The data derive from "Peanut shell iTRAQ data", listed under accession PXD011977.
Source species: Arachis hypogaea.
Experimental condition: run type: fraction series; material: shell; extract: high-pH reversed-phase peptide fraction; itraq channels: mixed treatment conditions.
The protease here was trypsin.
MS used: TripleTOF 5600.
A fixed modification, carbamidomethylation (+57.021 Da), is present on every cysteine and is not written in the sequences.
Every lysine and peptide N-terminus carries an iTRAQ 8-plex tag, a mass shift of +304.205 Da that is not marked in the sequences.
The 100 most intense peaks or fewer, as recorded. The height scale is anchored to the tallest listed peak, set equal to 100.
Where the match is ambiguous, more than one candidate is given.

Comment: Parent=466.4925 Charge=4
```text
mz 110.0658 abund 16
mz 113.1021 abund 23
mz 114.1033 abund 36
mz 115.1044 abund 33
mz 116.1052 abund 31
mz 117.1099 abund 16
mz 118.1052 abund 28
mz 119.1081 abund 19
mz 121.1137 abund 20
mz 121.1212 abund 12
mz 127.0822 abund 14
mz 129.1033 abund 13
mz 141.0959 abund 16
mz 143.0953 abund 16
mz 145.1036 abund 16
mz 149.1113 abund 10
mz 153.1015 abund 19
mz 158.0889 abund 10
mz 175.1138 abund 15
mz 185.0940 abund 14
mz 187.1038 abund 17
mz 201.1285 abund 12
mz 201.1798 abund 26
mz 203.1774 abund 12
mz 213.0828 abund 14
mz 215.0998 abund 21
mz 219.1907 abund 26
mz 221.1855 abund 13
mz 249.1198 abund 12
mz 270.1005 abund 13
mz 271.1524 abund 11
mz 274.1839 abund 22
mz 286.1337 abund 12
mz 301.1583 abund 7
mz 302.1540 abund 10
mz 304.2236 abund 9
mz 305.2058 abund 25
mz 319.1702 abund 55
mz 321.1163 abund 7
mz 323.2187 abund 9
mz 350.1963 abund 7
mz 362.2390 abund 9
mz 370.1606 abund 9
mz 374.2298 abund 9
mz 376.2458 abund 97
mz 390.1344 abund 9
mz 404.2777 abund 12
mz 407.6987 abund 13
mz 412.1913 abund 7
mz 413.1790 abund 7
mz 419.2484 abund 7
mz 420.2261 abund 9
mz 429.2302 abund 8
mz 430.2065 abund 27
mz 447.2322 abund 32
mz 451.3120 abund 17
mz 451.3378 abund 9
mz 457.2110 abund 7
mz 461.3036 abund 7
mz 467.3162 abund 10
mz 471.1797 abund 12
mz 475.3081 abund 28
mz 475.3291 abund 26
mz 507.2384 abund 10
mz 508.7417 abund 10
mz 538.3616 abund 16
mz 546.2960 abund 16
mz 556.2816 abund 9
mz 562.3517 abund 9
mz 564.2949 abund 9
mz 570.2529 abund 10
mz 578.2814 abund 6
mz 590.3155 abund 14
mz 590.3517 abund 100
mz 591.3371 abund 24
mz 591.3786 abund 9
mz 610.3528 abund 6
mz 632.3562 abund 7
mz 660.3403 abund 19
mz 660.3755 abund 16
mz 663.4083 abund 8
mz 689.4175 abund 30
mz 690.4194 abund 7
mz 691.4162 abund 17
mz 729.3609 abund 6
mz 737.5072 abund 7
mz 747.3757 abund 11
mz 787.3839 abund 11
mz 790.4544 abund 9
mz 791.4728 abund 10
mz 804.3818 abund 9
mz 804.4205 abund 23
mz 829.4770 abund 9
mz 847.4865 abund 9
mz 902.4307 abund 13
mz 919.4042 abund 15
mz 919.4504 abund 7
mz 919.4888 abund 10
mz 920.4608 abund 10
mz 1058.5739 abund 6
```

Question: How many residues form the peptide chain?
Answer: A total of 16 residues.

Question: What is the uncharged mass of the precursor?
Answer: First m/z − 1.00728, then × 4: 1861.941 Da.

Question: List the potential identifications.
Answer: AVDVTGPDGSNVQGSR, 99%

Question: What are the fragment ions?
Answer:
113.10 → reporter ion
114.10 → reporter ion
115.10 → reporter ion
116.11 → reporter ion
117.11 → reporter ion
118.11 → reporter ion
119.11 → reporter ion
121.11 → reporter ion
121.12 → reporter ion
301.16 → y3-H2O
319.17 → y3
376.25 → b1
430.21 → y4-NH3
447.23 → y4
471.18 → int. PDGSN
475.31 → b2
508.74 → y10++
546.30 → y5
562.35 → a3
570.25 → int. PDGSNV
590.35 → b3
660.34 → y6
689.42 → b4
690.42 → b4 M+1
729.36 → y7-H2O
747.38 → y7
787.38 → y8-NH3
790.45 → b5
804.38 → y8
829.48 → b6-H2O
847.49 → b6
919.40 → y9

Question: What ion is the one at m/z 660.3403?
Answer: At m/z 660.3403: y6, corresponding to the last 6 residues (NVQGSR), charge 1+.

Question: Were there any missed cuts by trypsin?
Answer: Missed cleavages: none.

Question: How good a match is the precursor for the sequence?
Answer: Error -1.5 ppm vs. calculated m/z 466.4932.

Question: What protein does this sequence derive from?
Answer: Uncharacterized protein (Ahy_B03g067931, A0A445A8H5), residues 64 to 79.